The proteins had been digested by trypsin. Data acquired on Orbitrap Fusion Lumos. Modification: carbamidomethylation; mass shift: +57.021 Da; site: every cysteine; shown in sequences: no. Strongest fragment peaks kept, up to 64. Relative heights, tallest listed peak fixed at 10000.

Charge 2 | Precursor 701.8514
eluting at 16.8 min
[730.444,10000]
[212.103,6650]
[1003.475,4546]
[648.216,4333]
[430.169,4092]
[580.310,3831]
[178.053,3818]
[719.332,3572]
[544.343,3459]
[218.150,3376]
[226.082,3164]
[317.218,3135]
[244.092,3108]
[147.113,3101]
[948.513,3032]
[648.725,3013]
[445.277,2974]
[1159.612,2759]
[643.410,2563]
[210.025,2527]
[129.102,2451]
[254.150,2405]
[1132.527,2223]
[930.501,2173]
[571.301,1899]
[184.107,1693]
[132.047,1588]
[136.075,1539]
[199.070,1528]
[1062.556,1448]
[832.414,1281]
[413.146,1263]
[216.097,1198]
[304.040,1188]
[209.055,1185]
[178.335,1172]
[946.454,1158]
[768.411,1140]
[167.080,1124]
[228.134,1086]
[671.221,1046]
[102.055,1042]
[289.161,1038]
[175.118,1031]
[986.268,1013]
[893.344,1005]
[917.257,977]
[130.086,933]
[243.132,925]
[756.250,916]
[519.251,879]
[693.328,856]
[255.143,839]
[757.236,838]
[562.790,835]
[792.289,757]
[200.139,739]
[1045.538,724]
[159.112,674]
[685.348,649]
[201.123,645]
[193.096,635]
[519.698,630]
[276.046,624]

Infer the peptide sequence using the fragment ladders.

The 2+ precursor ion, m/z 701.8514, has neutral mass 1401.688 Da.

y ladder, starting at 19.018 for water plus a proton, read from the C-terminus:
y1 147.113: +128.095 = K
y2 218.150: +71.037 = A
y3 317.218: +99.068 = V
y4 445.277: +128.059 = Q
y5 544.343: +99.066 = V
y6 643.410: +99.067 = V
y7 730.444: +87.034 = S
y? 948.513: +218.069 = a mass that would fit A + M(+15.99), or M + S
y? 1062.556: +114.043 = N
y? 1159.612: +97.056 = P
Gap from the last y ion to MH+: 243.08 = a mass that would fit D + Q, or E + N, or G + W

The steps fix {243.08}PN{218.069}SVVQVAK, where a mass stands for residues that they leave open.

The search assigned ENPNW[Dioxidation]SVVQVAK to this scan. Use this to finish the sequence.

Gap 243.08 -> EN (243.086)
Gap 218.069 -> W[Dioxidation] (218.069)
The peptide's calculated mass is 1401.689 Da.

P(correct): 0.90
Fragment ions: 102.055 -> a1 | 129.102 -> y1-H2O | 130.086 -> y1-NH3 | 147.113 -> y1 | 184.107 -> int(NP-CO) | 200.139 -> y2-H2O | 201.123 -> y2-NH3 | 212.103 -> int(NP) | 216.097 -> a2 | 218.150 -> y2 | 226.082 -> b2-H2O | 228.134 -> int(VQ) | 244.092 -> b2 | 317.218 -> y3 | 430.169 -> int(PNW[Dioxidation]) | 445.277 -> y4 | 544.343 -> y5 | 571.301 -> y10-H2O(2+) | 580.310 -> y10(2+) | 643.410 -> y6 | 730.444 -> y7 | 930.501 -> y8-H2O | 948.513 -> y8 | 1045.538 -> y9-NH3 | 1062.556 -> y9 | 1159.612 -> y10